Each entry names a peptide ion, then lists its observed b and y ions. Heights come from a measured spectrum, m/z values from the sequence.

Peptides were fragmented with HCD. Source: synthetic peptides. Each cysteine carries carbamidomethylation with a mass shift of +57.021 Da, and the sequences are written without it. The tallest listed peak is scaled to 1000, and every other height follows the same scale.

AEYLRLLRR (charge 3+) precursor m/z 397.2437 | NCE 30
[495.322,1000] [y7++],
[559.843,716] [y8++],
[175.119,466] [y1],
[201.087,239] [b2],
[413.790,170] [y6++],
[508.306,91] [b8++],
[331.220,68] [y2],
[279.198,34] [y4++],
[357.248,34] [y5++],
[444.304,23] [y3],
[222.656,11] [y3++],
[364.150,11] [b3],
[557.388,11] [y4],
[633.336,11] [b5],
[746.420,11] [b6]

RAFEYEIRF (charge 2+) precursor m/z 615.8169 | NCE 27
[796.362,1000] [b6],
[435.271,943] [y3],
[533.277,341] [b8++],
[504.257,182] [b4],
[727.377,159] [y5],
[909.446,136] [b7],
[1074.526,114] [y8],
[667.320,80] [b5],
[166.086,57] [y1],
[1003.488,57] [y7],
[322.187,34] [y2],
[856.420,34] [y6],
[228.146,23] [b2],
[375.214,11] [b3]

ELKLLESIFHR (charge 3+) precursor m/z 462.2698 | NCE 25
[459.246,1000] [y3],
[572.330,260] [y4],
[659.362,250] [y5],
[312.178,200] [y2],
[571.838,190] [y9++],
[230.127,180] [y3++],
[330.185,160] [y5++],
[813.472,100] [b7],
[507.790,90] [y8++],
[286.669,80] [y4++],
[175.119,70] [y1],
[451.248,60] [y7++],
[788.405,60] [y6],
[394.706,50] [y6++],
[484.313,40] [b4],
[726.440,40] [b6],
[243.134,30] [b2],
[597.397,20] [b5],
[628.380,20] [y10++],
[926.556,20] [b8],
[407.239,10] [b7++],
[901.489,10] [y7]